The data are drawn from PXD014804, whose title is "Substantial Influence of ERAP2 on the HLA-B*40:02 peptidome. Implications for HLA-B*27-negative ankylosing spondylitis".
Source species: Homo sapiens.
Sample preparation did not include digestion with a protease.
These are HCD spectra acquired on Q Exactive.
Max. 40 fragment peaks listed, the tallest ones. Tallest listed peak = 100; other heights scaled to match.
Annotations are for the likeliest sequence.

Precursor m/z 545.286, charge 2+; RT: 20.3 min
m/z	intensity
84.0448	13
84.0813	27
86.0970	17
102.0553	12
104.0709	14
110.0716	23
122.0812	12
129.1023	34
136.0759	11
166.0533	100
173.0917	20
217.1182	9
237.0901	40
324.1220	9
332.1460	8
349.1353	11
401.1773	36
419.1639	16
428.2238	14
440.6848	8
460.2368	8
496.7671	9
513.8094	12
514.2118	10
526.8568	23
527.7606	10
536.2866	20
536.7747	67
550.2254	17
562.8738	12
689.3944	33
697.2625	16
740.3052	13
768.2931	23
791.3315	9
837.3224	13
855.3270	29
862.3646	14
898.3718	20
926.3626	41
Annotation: no ion series assigned
Matches: unidentified
Observed mass: 1088.557 Da